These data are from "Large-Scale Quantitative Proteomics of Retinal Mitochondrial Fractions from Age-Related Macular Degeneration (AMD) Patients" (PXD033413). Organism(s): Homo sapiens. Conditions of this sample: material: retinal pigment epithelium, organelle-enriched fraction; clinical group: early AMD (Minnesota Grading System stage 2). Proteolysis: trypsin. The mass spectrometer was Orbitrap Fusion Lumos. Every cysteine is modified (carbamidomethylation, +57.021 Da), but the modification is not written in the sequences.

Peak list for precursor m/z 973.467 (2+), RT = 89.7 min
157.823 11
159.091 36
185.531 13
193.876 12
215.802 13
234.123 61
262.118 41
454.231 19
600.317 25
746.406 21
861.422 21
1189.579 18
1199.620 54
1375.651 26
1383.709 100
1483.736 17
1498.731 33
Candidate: NFWDPSPQLDTQQEIK - very likely
Modifications: none | Elemental formula: C87H128N22O29 | Bond coverage: 6 of 15 | Measured neutral mass: 1944.919 Da
Ions assigned: 159.091 [imm(W)], 234.123 [a2], 262.118 [b2], 454.231 [internal PQLD], 600.317 [y10++], 746.406 [y6], 861.422 [y7], 1199.620 [y10], 1383.709 [y12], 1498.731 [y13]